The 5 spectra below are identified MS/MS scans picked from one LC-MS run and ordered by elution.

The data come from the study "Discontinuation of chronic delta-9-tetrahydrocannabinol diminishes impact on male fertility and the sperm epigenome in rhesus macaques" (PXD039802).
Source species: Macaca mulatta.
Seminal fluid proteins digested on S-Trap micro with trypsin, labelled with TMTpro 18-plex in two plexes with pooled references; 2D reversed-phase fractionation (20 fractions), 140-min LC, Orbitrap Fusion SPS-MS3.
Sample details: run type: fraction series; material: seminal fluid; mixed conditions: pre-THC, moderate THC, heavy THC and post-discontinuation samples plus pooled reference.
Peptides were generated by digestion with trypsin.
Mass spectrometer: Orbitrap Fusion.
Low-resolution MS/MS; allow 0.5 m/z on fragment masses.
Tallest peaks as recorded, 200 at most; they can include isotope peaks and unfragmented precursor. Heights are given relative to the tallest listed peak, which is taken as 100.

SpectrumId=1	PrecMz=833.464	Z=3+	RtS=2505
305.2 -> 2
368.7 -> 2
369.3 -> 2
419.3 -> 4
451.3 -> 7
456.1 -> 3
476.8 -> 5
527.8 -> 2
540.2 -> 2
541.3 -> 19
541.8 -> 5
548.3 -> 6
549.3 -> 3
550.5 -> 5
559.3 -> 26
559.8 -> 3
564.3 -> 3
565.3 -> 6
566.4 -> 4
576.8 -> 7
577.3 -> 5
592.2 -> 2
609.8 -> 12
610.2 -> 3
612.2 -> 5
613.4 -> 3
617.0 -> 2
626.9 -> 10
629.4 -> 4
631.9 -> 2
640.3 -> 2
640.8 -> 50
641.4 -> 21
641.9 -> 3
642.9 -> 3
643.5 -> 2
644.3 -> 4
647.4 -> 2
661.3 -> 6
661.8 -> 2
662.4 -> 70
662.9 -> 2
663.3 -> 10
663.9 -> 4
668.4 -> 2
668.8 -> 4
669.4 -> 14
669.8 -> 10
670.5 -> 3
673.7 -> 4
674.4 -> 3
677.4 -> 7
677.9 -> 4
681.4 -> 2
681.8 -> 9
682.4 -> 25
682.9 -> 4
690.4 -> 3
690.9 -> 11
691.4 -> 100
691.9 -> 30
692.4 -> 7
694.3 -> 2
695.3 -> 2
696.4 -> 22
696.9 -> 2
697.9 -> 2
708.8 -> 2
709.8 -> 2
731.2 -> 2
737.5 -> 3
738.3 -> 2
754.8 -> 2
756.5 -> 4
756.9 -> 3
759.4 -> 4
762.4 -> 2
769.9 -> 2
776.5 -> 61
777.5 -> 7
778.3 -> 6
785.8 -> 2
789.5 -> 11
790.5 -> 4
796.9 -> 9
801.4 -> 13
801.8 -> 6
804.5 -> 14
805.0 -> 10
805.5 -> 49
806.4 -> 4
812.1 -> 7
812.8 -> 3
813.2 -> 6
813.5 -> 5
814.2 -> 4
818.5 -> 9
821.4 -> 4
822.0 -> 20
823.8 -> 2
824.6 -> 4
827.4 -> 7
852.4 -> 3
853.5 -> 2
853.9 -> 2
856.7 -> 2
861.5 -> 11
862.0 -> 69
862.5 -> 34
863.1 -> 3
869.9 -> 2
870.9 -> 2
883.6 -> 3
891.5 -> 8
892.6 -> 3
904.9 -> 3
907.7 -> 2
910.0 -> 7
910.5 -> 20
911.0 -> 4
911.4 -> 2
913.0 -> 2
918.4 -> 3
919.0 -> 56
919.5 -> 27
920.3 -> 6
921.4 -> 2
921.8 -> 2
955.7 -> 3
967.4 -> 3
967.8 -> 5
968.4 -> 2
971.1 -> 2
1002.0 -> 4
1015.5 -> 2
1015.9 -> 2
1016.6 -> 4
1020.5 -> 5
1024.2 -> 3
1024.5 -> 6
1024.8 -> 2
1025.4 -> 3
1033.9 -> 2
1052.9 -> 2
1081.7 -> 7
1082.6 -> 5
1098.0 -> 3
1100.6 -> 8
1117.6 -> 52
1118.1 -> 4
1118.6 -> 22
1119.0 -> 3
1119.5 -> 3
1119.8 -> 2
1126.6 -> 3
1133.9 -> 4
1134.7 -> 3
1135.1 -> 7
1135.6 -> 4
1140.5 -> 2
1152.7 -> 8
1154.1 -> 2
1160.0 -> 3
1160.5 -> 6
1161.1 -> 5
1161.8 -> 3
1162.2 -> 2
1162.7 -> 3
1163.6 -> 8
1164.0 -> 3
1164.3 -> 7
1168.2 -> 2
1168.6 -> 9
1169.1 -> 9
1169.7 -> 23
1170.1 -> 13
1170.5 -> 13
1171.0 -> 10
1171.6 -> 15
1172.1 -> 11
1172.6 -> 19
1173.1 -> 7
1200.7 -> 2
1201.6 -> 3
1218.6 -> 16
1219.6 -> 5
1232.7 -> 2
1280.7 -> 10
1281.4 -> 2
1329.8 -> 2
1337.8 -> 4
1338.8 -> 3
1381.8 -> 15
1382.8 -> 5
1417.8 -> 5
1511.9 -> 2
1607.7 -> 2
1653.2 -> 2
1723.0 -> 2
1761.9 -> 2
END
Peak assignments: y1+ 451.3, b5++ 541.3, y7++ 559.3, y2+ 565.3, y8++ 609.8, b7++ 640.8, y3+ 662.4, b8-H2O++ 682.4, b8++ 691.4, b1+ 737.5, y4+ 776.5, y4+ M+1 777.5, b10++ 804.5, b2+ 824.6, b11++ 862.0, y5+ 891.5, y5+ M+1 892.6, b12++ 919.0, y6+ 1020.5, b5+ 1081.7, b5+ M+1 1082.6, y7-NH3+ 1100.6, y7+ 1117.6, b6-H2O+ 1134.7, b6+ 1152.7, y8+ 1218.6, y8+ M+1 1219.6, b7+ 1280.7, b8+ 1381.8, b8+ M+1 1382.8, y10+ 1417.8, b11+ 1723.0, y14+ 1761.9
Peptide matches:
1. (+304.21)-K(+304.21)SGAEAQTPEDNPNK(+304.21), probability 0.99
Share of listed intensity explained: 42%
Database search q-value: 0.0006

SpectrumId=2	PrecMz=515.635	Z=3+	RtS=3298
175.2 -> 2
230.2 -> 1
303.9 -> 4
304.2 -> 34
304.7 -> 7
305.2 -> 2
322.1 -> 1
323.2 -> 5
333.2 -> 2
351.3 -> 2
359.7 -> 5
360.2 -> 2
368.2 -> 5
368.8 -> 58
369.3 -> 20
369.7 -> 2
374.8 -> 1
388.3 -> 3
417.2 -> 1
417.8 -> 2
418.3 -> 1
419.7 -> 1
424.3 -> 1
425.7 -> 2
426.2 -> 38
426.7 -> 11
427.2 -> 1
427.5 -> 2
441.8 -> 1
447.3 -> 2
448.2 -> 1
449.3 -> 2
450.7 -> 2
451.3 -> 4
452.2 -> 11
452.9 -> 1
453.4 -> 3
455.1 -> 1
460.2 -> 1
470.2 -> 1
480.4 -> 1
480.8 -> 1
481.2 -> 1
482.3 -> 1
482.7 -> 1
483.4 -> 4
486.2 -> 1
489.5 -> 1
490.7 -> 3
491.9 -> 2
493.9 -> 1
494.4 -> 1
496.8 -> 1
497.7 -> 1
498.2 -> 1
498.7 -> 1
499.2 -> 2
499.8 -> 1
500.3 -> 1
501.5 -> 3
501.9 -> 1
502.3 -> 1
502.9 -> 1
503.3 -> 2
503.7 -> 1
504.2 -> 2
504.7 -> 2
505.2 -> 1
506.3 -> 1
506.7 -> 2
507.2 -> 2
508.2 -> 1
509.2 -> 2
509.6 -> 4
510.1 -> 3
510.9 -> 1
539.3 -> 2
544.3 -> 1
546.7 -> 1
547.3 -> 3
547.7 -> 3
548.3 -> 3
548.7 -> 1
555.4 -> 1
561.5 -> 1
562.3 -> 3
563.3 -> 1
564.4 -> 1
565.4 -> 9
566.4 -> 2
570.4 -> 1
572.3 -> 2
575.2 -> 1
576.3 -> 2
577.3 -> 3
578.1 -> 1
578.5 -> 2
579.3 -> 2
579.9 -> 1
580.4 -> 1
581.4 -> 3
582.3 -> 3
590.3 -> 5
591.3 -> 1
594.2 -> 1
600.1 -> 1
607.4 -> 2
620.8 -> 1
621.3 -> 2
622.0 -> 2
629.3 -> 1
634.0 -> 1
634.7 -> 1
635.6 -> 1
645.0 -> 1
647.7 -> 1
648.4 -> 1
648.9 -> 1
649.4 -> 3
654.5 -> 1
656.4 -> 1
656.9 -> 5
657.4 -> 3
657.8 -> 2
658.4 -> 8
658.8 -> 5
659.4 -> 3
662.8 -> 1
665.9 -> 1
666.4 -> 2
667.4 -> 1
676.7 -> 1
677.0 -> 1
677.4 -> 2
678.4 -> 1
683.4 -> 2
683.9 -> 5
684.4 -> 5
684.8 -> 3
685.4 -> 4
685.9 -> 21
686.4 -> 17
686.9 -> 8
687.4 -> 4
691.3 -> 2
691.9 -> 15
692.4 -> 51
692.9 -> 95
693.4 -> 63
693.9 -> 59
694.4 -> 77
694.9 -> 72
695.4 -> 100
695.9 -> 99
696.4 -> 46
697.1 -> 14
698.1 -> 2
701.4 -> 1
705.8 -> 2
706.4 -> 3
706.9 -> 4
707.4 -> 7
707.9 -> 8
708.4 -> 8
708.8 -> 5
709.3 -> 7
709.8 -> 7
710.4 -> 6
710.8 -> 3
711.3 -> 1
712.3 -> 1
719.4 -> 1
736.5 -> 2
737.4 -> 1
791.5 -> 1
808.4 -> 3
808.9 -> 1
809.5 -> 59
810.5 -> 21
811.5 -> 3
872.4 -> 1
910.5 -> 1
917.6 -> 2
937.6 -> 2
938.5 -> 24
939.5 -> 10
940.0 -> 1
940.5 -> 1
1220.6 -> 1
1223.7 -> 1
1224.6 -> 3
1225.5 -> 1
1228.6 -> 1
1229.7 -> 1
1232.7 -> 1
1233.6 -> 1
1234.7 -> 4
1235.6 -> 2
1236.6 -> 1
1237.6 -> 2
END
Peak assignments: y1+ 175.2, y2++ 304.2, y3++ 368.8, y4++ 426.2, b1+ 452.2, b2+ 565.4, b2+ M+1 566.4, y2+ 607.4, b6++ 685.9, b3+ 694.4, b4+ 809.5, b4+ M+1 810.5, b5+ 938.5, b5+ M+1 939.5
Peptide matches:
1. (+304.21)-FLEDEK(+304.21)R, probability 0.99
Share of listed intensity explained: 26%
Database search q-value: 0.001

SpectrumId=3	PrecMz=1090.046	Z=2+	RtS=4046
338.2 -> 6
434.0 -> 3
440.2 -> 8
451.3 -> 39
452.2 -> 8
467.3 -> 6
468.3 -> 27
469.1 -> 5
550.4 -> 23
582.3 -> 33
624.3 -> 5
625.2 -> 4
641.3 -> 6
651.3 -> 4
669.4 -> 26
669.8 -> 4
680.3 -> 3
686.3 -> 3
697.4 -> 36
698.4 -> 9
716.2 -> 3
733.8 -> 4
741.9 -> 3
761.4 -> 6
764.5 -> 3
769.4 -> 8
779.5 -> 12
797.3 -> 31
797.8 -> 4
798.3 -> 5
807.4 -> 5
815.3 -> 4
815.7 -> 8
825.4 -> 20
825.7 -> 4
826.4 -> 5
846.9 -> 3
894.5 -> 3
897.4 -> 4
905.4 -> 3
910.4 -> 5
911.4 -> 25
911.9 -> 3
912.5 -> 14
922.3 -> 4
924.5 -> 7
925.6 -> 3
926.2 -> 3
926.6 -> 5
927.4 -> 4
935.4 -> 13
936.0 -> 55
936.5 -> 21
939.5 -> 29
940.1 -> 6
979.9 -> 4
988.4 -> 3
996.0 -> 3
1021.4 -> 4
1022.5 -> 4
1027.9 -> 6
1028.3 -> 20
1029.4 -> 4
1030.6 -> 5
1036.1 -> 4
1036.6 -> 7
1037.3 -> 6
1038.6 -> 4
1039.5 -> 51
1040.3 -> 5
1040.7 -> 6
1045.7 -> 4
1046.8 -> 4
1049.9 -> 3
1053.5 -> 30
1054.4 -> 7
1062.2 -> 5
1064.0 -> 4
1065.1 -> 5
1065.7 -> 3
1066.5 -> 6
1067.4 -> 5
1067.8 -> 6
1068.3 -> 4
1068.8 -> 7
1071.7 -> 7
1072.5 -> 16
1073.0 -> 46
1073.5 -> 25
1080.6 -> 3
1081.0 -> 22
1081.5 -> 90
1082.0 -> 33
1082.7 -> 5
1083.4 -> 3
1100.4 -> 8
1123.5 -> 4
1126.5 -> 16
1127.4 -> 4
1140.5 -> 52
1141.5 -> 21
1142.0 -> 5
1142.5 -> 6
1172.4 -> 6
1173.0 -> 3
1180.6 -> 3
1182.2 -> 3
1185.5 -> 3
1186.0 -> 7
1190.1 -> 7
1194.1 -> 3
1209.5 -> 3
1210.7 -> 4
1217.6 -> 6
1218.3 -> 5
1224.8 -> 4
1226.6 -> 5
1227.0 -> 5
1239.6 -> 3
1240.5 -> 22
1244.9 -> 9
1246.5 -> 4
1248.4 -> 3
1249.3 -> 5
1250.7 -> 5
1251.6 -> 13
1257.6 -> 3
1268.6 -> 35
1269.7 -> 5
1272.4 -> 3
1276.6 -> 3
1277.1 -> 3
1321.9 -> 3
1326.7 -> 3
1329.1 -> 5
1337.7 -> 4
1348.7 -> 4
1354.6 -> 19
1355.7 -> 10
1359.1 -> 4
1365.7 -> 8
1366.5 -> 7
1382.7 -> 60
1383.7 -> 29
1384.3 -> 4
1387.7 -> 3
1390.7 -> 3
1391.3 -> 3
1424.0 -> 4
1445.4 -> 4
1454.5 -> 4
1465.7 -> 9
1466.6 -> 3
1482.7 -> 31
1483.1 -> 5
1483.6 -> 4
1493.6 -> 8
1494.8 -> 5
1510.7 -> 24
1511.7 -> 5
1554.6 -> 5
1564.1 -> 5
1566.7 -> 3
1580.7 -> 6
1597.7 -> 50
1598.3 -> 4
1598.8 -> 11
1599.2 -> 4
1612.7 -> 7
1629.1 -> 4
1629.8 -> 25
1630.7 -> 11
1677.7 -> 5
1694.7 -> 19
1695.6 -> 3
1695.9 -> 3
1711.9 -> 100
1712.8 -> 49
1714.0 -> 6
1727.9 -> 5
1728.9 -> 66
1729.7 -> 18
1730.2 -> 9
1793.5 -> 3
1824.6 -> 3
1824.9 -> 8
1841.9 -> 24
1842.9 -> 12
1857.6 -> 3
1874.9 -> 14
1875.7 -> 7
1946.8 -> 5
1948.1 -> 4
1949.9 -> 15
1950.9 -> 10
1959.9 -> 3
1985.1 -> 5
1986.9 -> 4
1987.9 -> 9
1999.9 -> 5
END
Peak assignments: y2+ 338.2, a1+ 440.2, y3+ 451.3, y3+ M+1 452.2, b1+ 468.3, b1+ M+1 469.1, y4+ 550.4, b2+ 582.3, a3+ 641.3, b3-H2O+ 651.3, b3+ 669.4, y5-NH3+ 680.3, y5+ 697.4, y5+ M+1 698.4, a4+ 769.4, b4-H2O+ 779.5, b4+ 797.3, y6-H2O+ 807.4, y6+ 825.4, b5-NH3+ 894.5, b5+ 911.4, y7+ 939.5, b6+ 1039.5, y8+ 1053.5, y8+ M+1 1054.4, precursor-H2O++ 1081.0, y9-NH3+ 1123.5, b7+ 1126.5, b7+ M+1 1127.4, y9+ 1140.5, y9+ M+1 1141.5, b8+ 1240.5, y10-H2O+ 1250.7, y10-NH3+ 1251.6, y10+ 1268.6, y10+ M+1 1269.7, b9-NH3+ 1337.7, b9+ 1354.6, b9+ M+1 1355.7, y11-NH3+ 1365.7, y11-NH3+ M+1 1366.5, y11+ 1382.7, y11+ M+1 1383.7, b10-NH3+ 1465.7, b10-NH3+ M+1 1466.6, b10+ 1482.7, y12+ 1510.7, y12+ M+1 1511.7, y13-NH3+ 1580.7, y13+ 1597.7, b11-NH3+ 1612.7, b11+ 1629.8, b11+ M+1 1630.7, y14-NH3+ 1694.7, y14-NH3+ M+1 1695.6, y14+ 1711.9, y14+ M+1 1712.8, b12+ 1728.9, b13-NH3+ 1824.9, b13+ 1841.9, b13+ M+1 1842.9, b14-H2O+ 1986.9, b14-NH3+ 1987.9
Peptide matches:
1. (+304.21)-YNSQNQSNNQFVLYR, probability 0.99
Share of listed intensity explained: 57%
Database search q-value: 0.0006

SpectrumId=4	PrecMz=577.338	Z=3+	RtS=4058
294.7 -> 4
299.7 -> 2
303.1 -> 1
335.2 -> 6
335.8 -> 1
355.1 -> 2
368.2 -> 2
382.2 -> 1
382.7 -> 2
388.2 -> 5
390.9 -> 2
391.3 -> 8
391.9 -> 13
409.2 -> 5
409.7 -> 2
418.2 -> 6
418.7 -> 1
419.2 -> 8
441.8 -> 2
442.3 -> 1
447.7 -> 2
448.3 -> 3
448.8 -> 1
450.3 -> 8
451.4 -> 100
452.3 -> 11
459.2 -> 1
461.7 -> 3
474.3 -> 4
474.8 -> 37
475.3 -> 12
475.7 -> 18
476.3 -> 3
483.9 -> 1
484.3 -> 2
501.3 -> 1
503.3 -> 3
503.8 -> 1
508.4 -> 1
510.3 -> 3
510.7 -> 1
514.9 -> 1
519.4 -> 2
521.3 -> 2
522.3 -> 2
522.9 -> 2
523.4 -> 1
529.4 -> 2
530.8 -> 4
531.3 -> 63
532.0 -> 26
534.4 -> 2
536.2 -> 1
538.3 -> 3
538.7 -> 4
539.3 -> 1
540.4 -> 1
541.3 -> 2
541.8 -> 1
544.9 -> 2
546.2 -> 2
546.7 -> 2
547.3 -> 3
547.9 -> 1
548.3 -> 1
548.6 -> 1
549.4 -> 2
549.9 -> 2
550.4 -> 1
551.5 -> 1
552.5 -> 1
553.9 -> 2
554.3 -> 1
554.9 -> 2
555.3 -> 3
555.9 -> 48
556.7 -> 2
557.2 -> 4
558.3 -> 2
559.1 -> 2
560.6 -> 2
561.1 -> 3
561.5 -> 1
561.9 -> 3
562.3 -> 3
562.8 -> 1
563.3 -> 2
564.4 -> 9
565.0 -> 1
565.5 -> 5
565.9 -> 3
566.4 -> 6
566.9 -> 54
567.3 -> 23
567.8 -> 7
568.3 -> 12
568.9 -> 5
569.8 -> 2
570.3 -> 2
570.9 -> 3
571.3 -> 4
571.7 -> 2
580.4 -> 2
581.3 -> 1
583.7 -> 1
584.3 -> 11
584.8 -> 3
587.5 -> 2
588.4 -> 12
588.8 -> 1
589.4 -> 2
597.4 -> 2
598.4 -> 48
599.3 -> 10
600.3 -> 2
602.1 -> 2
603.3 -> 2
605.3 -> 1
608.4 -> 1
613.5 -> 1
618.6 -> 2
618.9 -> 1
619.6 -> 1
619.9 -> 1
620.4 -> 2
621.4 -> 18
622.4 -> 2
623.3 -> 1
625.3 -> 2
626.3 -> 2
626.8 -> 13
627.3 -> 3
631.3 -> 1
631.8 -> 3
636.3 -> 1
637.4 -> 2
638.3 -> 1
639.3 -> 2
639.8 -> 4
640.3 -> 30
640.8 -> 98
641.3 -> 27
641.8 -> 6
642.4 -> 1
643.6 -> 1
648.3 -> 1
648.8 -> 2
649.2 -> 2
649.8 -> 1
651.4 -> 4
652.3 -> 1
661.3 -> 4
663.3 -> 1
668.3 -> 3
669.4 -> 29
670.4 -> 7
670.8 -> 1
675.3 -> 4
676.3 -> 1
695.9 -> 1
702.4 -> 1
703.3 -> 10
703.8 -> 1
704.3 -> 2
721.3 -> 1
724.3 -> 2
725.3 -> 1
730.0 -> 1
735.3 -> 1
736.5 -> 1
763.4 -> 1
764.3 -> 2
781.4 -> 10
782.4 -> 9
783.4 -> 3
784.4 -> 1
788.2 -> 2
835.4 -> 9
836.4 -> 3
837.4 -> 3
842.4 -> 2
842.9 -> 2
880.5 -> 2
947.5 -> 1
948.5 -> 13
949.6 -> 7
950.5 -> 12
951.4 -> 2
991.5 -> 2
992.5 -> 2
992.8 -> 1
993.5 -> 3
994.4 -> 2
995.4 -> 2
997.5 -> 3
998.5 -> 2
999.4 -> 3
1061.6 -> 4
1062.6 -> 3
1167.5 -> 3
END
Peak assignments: y4++ 391.9, y1+ 451.4, y1+ M+1 452.3, b7++ 474.8, b8++ 531.3, b9++ 566.9, y2+ 598.4, y2+ M+1 599.3, b10++ 640.8, y3+ 669.4, y3+ M+1 670.4, b6+ 835.4, b6+ M+1 836.4, b7+ 948.5, b7+ M+1 949.6, b8+ 1061.6, b8+ M+1 1062.6
Peptide matches:
1. (+304.21)-AGTETAILAM(+15.99)K(+304.21), probability 0.99
Share of listed intensity explained: 43%
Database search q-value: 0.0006

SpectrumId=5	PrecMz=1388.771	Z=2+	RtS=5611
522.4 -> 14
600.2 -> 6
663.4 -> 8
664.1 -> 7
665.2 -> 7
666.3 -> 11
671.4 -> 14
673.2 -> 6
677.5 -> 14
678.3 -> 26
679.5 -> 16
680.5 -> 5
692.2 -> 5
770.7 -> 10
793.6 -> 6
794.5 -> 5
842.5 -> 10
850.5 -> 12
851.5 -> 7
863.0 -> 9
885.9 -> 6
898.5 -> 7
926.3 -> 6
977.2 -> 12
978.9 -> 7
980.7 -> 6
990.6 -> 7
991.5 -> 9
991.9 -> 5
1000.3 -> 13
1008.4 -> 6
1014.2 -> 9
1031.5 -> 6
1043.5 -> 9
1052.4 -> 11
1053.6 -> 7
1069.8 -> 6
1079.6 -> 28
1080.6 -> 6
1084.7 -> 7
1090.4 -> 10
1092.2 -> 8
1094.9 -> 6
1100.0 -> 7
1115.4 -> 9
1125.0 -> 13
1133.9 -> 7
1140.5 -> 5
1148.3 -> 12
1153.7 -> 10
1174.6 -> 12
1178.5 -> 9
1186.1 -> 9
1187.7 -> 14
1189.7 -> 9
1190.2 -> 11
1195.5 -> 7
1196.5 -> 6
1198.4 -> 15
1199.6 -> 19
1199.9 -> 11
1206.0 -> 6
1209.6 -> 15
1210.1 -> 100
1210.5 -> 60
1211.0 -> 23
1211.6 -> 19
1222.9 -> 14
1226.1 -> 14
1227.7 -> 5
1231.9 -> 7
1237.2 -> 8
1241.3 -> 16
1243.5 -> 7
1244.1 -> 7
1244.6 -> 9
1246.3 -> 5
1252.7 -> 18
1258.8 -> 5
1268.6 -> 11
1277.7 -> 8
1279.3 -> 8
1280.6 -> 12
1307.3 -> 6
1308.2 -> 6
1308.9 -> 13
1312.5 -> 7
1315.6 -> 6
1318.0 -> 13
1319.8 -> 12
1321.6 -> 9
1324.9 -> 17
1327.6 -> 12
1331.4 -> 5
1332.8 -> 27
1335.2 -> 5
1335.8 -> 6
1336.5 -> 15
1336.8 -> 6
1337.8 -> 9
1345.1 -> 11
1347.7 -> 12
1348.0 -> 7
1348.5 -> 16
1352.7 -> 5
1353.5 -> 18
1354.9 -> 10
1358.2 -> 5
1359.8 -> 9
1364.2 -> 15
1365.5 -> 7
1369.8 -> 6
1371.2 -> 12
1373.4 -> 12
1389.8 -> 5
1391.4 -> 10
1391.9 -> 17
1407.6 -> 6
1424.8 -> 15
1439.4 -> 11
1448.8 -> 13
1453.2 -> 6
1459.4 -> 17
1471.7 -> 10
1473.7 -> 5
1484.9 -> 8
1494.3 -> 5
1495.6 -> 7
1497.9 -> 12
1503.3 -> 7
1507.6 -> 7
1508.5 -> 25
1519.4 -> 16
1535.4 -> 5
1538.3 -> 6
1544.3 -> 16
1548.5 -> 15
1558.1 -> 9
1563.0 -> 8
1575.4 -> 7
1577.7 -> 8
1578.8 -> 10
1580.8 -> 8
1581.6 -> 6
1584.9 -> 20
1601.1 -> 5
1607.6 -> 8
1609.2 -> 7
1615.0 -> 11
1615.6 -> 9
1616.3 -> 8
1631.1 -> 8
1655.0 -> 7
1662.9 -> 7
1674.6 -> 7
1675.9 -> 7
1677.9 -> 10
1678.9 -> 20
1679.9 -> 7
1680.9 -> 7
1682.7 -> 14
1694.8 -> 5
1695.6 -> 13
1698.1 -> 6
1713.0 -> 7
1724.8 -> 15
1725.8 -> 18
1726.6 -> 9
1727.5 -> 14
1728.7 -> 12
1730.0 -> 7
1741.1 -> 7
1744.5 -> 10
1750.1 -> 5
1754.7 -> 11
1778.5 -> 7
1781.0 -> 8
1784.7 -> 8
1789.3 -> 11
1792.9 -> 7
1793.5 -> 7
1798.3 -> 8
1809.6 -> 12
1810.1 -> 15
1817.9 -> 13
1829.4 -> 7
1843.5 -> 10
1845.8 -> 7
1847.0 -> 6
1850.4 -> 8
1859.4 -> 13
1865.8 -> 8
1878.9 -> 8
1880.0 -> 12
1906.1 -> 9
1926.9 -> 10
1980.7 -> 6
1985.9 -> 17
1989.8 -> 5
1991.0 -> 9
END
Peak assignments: y2+ 522.4, b4+ 671.4, y4+ 678.3, y6+ 850.5, y6+ M+1 851.5, b6+ 898.5, y8+ 1079.6, y8+ M+1 1080.6, b8+ 1084.7, y9-H2O+ 1174.6, b9+ 1199.6, b10-H2O+ 1252.7, b11-NH3+ 1352.7, b11+ 1369.8, y11+ 1407.6, b12+ 1497.9, b13+ 1584.9, b14+ 1698.1, y16+ 1878.9, y16+ M+1 1880.0, b16+ 1926.9
Peptide matches:
1. (+304.21)-VPVAVQGEDAVQSLTQGDGVAK(+304.21), probability 0.90
Share of listed intensity explained: 12%
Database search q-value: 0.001